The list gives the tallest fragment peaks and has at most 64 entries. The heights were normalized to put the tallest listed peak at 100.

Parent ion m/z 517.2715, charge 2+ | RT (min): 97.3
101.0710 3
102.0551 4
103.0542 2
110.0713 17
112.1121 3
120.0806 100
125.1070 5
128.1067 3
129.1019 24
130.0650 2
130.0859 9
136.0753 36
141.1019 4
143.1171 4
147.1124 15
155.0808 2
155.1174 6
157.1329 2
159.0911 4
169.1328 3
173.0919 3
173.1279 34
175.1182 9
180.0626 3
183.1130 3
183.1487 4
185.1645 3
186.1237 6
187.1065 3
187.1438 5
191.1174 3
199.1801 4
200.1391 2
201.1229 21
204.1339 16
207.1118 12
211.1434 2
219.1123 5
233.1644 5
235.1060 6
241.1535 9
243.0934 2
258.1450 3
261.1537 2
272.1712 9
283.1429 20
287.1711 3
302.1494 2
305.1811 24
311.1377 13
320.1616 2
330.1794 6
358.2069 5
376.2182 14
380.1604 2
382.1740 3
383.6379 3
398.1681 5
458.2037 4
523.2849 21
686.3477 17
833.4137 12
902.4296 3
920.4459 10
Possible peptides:
* LSFYFATGK (99%)
Mods: none
Molecular formula: C51H72N10O13
Intensity explained: 78%
Measured neutral mass: 1032.528 Da
Assignments:
* 120.0806 = immonium F
* 136.0753 = immonium Y
* 173.1279 = a2+
* 129.1019 = y1-H2O+
* 305.1811 = y3+
* 201.1229 = b2+
* 523.2849 = y5+
* 283.1429 = int(FY-CO)
* 686.3477 = y6+
* 204.1339 = y2+
* 147.1124 = y1+
* 376.2182 = y4+
* 311.1377 = int(FY)
* 833.4137 = y7+
* 207.1118 = int(SF-CO)
* 920.4459 = y8+
* 130.0859 = y1-NH3+
* 330.1794 = b3-H2O+
* 235.1060 = int(SF)
* 186.1237 = y2-H2O+
* 219.1123 = int(FA)
* 398.1681 = int(SFY)
* 358.2069 = y4-H2O+
* 458.2037 = int(FYF)
* 191.1174 = int(FA-CO)
* 183.1130 = b2-H2O+
* 287.1711 = y3-H2O+
* 187.1065 = y2-NH3+
* 902.4296 = y8-H2O+
* 173.0919 = int(AT)
* 382.1740 = int(YFA)
* 302.1494 = int(FAT-H2O)
* 155.0808 = int(AT-H2O)
* 380.1604 = int(SFY-H2O)
* 320.1616 = int(FAT)

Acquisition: Digestion was done with trypsin. Spectra were recorded on Q Exactive using HCD fragmentation.